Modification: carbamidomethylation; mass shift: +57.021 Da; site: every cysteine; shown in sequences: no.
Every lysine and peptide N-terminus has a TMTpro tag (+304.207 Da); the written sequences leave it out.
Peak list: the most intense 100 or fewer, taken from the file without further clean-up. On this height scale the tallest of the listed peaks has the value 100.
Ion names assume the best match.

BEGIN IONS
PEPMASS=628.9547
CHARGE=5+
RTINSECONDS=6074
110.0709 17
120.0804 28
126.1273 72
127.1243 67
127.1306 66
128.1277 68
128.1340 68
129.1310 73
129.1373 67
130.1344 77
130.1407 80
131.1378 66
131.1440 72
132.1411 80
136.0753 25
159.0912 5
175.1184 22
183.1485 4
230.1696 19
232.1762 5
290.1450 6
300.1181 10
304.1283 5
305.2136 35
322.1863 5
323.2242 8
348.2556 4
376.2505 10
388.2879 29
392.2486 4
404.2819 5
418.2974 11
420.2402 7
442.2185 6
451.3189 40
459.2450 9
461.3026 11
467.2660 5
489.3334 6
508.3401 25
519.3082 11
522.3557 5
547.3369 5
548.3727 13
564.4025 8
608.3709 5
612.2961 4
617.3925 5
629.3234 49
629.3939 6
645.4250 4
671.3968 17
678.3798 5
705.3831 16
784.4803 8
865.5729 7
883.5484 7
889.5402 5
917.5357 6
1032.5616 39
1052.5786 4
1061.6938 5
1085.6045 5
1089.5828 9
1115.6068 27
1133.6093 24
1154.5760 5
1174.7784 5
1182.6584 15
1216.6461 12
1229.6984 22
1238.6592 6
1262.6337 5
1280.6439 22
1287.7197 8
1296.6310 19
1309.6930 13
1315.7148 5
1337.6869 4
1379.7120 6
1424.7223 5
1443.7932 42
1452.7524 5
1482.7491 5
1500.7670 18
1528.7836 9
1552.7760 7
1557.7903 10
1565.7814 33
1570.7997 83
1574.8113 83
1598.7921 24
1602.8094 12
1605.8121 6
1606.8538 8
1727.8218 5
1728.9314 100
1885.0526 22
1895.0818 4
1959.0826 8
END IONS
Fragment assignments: 175.1184 is y1, 322.1863 is y2, 459.2450 is y3, 671.3968 is y5, 784.4803 is y6, 883.5484 is y7, 1085.6045 is y9, 1182.6584 is y10, 705.3831 is b3, 917.5357 is b5, 1032.5616 is b6, 1133.6093 is b7, 1280.6439 is b8, 1379.7120 is b9, 1959.0826 is b11, 442.2185 is y3-17, 1115.6068 is b7-18, 1216.6461 is b8-64, 1262.6337 is b8-18, 1315.7148 is b9-64, 1895.0818 is b11-64, 889.5402 is a5, 300.1181 is int(PSD), 617.3925 is int(KPS), 110.0709 is H immonium, 120.0804 is F immonium, 305.2136 is intact tag, 126.1273 is tag reporter, 127.1243 is tag reporter, 127.1306 is tag reporter, 128.1277 is tag reporter, 128.1340 is tag reporter, 129.1310 is tag reporter, 129.1373 is tag reporter, 130.1344 is tag reporter, 130.1407 is tag reporter, 131.1378 is tag reporter, 131.1440 is tag reporter, 132.1411 is tag reporter
Best match: REDIVDTM[Oxidation]VFKPSDVLLVHFR
Reliability: almost certain
PTMs: oxidation on M8 | Molecular formula: C130[13C]14H232N32[15N]4O39S | Monoisotopic mass: 3139.7349 Da | Bond coverage: 14 of 20 | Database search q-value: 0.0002 | Taxon: Mus musculus | Residues the ladder does not order: R1-D3, I4-V5, F10-K11, S13-D14, L17-V18

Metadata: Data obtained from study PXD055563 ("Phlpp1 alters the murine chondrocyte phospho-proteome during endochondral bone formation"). The material is from Mus musculus. The sample: material: chondrocytes; extract: total protein (unenriched); fraction: 11. Enzyme used for proteolysis: trypsin. Which instrument? Orbitrap Fusion Lumos.